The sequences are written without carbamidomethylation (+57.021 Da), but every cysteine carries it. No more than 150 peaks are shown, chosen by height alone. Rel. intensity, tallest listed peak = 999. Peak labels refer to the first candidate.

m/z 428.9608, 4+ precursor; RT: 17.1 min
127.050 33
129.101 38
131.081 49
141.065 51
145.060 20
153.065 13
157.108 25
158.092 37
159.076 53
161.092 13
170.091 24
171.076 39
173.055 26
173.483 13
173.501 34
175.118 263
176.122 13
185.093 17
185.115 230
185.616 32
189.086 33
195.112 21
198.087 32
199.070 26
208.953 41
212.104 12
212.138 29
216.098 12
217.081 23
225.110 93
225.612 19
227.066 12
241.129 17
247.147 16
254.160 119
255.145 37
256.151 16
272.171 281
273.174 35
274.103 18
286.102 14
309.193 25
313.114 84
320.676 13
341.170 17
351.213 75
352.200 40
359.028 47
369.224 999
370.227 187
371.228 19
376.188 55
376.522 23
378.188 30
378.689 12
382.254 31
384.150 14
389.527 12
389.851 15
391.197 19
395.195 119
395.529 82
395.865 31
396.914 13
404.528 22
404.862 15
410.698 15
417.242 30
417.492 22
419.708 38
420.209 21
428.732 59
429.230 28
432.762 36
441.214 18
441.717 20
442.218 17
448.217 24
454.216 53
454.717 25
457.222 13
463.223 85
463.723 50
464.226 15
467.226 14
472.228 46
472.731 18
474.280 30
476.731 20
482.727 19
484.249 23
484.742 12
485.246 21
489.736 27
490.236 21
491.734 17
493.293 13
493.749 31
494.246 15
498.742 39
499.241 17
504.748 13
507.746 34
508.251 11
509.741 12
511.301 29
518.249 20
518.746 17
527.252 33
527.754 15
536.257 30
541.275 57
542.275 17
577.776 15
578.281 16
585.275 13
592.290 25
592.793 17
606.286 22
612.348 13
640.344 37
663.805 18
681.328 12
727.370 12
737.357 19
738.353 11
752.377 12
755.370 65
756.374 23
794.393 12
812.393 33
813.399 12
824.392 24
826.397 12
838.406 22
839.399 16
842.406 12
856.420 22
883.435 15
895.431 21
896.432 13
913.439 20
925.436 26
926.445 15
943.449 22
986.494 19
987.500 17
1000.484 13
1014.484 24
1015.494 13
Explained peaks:
- 175.118: y(1) +R
- 272.171: y(2) +P
- 369.224: y(3) +P
- 185.115: y(3)^2
- 484.249: y(4) +D
- 541.275: y(5) +G
- 254.160: b(2) +RP
- 382.254: b(3) +K
- 511.301: b(4) +E
- 256.151: b(4)^2
- 640.344: b(5) +E
- 320.676: b(5)^2
- 755.370: b(6) +D
- 378.188: b(6)^2
- 856.420: b(7) +T
- 943.449: b(8) +S
- 472.228: b(8)^2
- 1014.484: b(9) +A
- 507.746: b(9)^2
- 536.257: b(10)^2 +G
- 157.108: y(1)-H2O
- 158.092: y(1)-NH3
- 255.145: y(2)-NH3
- 351.213: y(3)-H2O
- 352.200: y(3)-NH3
- 467.226: y(4)-NH3
- 681.328: y(7)-H2O
- 341.170: y(7)-H2O^2
- 752.377: y(8)-H2O
- 493.293: b(4)-H2O
- 247.147: b(4)-H2O^2
- 737.357: b(6)-H2O
- 838.406: b(7)-H2O
- 419.708: b(7)-H2O^2
- 925.436: b(8)-H2O
- 463.223: b(8)-H2O^2
- 498.742: b(9)-H2O^2
- 527.252: b(10)-H2O^2
- 577.776: b(11)-H2O^2
- 606.286: b(12)-H2O^2
- 663.805: b(13)-H2O^2
- 612.348: a(5)
- 727.370: a(6)
- 986.494: a(9)
- 131.081: int(SA-CO)
- 141.065: int(SA-H2O)
- 145.060: int(GD-CO)
- 159.076: int(SA)
- 161.092: int(TS-CO)
- 171.076: int(TS-H2O)
- 173.055: int(GD)
- 189.086: int(TS)
- 195.112: int(PP)
- 198.087: int(SAG-H2O)
- 199.070: int(DT-H2O)
- 216.098: int(SAG)
- 217.081: int(DT)
- 274.103: int(TGD)
- 176.122: y(1)+i
- 185.616: y(3)^2+i
- 273.174: y(2)+i
- 370.227: y(3)+i
- 371.228: y(3)+2i
- 378.689: b(6)^2+i
- 420.209: b(7)-H2O^2+i
- 463.723: b(8)-H2O^2+i
- 464.226: b(8)-H2O^2+2i
- 472.731: b(8)^2+i
- 499.241: b(9)-H2O^2+i
- 508.251: b(9)^2+i
- 527.754: b(10)-H2O^2+i
- 542.275: y(5)+i
- 578.281: b(11)-H2O^2+i
- 756.374: b(6)+i
- 926.445: b(8)-H2O+i
- 987.500: a(9)+i
- 1015.494: b(9)+i
Sequence: RPKEEDTSAGTGDPPR
Estimated probability: 99%
Calculated monoisotopic mass: 1711.8125 Da
Bond coverage: 14 of 15
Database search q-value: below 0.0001
Protein match: Ubiquitin carboxyl-terminal hydrolase 5 (Usp5, P56399)
Species: Mus musculus
Precursor neutral mass: 1711.814 Da

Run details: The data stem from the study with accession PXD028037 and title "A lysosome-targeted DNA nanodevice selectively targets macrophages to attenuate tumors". Species sampled: Mus musculus. The digesting enzyme was trypsin. Spectra were acquired by HCD fragmentation; the instrument was Orbitrap Fusion Lumos.